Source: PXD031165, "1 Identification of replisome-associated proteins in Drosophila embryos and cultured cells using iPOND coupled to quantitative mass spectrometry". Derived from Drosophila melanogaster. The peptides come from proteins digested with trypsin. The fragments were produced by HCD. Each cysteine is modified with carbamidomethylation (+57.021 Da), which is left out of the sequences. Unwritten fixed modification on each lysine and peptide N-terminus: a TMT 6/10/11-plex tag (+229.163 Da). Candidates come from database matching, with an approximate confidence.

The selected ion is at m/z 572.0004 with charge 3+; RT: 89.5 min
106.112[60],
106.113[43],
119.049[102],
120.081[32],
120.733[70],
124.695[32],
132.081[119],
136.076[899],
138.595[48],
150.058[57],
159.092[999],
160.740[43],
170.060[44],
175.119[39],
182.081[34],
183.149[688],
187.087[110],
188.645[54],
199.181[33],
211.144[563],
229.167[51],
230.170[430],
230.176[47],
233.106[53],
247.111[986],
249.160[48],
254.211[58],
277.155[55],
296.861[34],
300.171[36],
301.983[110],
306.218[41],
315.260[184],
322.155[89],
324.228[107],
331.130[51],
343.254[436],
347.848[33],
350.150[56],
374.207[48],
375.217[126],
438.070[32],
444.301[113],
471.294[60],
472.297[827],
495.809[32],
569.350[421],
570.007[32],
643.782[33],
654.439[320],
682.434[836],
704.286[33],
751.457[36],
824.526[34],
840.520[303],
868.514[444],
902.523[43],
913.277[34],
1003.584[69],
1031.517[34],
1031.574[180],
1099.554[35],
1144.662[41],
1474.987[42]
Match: IEPLWYLPIIPM (very strong, 99%)
Modifications: only the fixed ones
Precursor error: +0.9 ppm
Intensity explained: 83%
Neutral mass: 1712.979 Da
Order not shown by the fragments: P8-I10
Identified fragments:
106.112[60] ?,
106.113[43] ?,
119.049[102] ?,
120.081[32] ?,
120.733[70] ?,
124.695[32] ?,
132.081[119] ?,
136.076[899] immonium Y,
138.595[48] ?,
150.058[57] y1,
159.092[999] immonium W,
160.740[43] ?,
170.060[44] ?,
175.119[39] ?,
182.081[34] ?,
183.149[688] internal PL-CO,
187.087[110] ?,
188.645[54] ?,
199.181[33] ?,
211.144[563] internal PL,
229.167[51] ?,
230.170[430] cleaved tag,
230.176[47] ?,
233.106[53] ?,
247.111[986] y2,
249.160[48] internal YL-CO,
254.211[58] ?,
277.155[55] internal YL,
296.861[34] ?,
300.171[36] internal LW,
301.983[110] ?,
306.218[41] ?,
315.260[184] a1,
322.155[89] internal WY-CO,
324.228[107] internal LPI,
331.130[51] ?,
343.254[436] b1,
347.848[33] ?,
350.150[56] internal WY,
374.207[48] internal YLP,
375.217[126] ?,
438.070[32] ?,
444.301[113] a2,
471.294[60] ?,
472.297[827] b2,
495.809[32] ?,
569.350[421] b3,
570.007[32] ?,
643.782[33] ?,
654.439[320] a4,
682.434[836] b4,
704.286[33] ?,
751.457[36] ?,
824.526[34] ?,
840.520[303] a5,
868.514[444] b5,
902.523[43] ?,
913.277[34] ?,
1003.584[69] a6,
1031.517[34] ?,
1031.574[180] b6,
1099.554[35] ?,
1144.662[41] b7,
1474.987[42] ?